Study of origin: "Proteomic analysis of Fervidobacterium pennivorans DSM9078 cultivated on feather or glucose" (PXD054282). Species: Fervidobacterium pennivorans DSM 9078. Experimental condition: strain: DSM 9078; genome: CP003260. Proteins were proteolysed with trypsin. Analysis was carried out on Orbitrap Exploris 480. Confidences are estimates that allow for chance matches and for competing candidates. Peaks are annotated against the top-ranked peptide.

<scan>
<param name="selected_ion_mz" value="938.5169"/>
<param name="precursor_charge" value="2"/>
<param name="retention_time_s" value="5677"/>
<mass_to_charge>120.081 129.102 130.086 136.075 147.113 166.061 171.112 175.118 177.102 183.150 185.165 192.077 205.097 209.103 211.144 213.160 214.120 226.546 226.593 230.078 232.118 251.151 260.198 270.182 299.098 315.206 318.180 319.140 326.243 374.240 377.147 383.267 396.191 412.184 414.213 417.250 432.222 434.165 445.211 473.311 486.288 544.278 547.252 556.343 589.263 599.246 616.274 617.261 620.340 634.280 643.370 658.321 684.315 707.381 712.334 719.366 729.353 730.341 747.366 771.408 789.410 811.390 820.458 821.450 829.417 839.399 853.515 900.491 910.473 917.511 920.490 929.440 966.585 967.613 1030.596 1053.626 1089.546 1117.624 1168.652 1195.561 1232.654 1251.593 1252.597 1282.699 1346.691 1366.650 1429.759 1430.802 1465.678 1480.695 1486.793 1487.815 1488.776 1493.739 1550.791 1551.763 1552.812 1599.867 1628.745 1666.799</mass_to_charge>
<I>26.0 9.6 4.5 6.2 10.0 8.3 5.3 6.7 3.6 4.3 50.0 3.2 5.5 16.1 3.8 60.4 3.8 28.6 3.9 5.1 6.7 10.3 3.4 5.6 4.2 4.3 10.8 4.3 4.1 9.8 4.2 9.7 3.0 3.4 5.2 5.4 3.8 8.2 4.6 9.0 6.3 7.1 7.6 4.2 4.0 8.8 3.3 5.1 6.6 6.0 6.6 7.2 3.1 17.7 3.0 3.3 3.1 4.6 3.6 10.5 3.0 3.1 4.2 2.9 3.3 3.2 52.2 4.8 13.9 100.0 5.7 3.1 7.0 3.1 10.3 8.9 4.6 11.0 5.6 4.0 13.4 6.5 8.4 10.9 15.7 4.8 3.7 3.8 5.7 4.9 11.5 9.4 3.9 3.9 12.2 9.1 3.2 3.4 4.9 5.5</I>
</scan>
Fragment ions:
y1	147.113
y2	260.198
y3	374.240
y4	473.311
y5	620.340
y6	707.381
y7	820.458
y8	917.511
y9	1030.596
y10	1117.624
y11	1232.654
y12	1346.691
y14	1550.791
b2	213.160
b3	326.243
b4	383.267
y1-H2O	129.102
y1-NH3	130.086
y5-CH4SO	556.343
y8-CH4SO	853.515
y8-NH3	900.491
y10-CH4SO	1053.626
y11-CH4SO	1168.652
y12-CH4SO	1282.699
y13-CH4SO	1429.759
y14-CH4SO	1486.793
y15-CH4SO	1599.867
b8-NH3	829.417
a2	185.165
int. IG	171.112
int. GF-CO	177.102
int. LP-CO	183.150
int. GF	205.097
int. LP	211.144
int. VN	214.120
int. ND	230.078
int. VIG	270.182
int. IGF	318.180
int. GFN	319.140
int. FND	377.147
int. VIGF	417.250
int. IGFN	432.222
int. GFND	434.165
int. PLSM[Oxidation]	445.211
int. PLSM[Oxidation]V	544.278
int. PLSM[Oxidation]VN	658.321
imm F	120.081
Best hit: LVIGFNDSLPLSM[Oxidation]VNLK
Confidence in the match: 99%
Not ruled out: none close
Elemental formula: C85H142N20O25S | Calculated monoisotopic mass: 1875.0176 Da | Error: +0.9 ppm | Cleavages seen: 15 of 16 | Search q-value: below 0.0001 | Source protein: AICAR transformylase/IMP cyclohydrolase PurH (Ferpe_1480, H9UDF6) | Residues: 250-266 | Neutral mass: 1875.019 Da | Peptide ends: one end was not made by the enzyme | Residues the ladder does not order: L1-V2